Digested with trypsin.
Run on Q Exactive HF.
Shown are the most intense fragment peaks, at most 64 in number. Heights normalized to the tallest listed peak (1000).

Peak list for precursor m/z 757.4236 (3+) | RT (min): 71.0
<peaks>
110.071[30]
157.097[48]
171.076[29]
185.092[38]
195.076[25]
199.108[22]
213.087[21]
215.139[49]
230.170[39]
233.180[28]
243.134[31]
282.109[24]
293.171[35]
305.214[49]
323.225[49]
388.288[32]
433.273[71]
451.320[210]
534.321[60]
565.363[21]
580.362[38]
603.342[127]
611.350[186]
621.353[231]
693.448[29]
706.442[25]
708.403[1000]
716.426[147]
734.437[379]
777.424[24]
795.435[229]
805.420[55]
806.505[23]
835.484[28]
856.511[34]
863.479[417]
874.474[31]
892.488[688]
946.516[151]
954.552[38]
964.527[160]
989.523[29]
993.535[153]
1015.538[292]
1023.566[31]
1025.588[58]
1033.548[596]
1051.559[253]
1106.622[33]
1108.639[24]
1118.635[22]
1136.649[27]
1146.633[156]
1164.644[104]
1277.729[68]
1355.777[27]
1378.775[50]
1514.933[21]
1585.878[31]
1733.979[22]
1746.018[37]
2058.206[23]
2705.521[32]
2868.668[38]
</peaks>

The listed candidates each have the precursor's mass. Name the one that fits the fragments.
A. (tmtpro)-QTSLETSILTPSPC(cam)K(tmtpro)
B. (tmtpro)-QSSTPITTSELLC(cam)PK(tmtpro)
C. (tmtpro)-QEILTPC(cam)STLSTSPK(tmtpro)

Result: A, (tmtpro)-QTSLETSILTPSPC(cam)K(tmtpro).

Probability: 99%
Labelled peaks: y3 (708.403); y5 (892.488); b7-H2O (1033.548); b5 (863.479); b4 (734.437); b7 (1051.559); b3 (621.353); y4 (795.435); y1 (451.320); y2 (611.350); b6 (964.527); b8-H2O (1146.633); y6 (993.535); b6-H2O (946.516); b4-H2O (716.426); b3-H2O (603.342); b8 (1164.644); b1 (433.273); b9 (1277.729); b2 (534.321); b10 (1378.775); int LT (215.139); tag ion (305.214); int PS-CO (157.097); int PS (185.092); y7 (1106.622); a7 (1023.566); y5-H2O (874.474); int LE (243.134); a5 (835.484); a8 (1136.649); a4 (706.442); y4-H2O (777.424); int TP (199.108)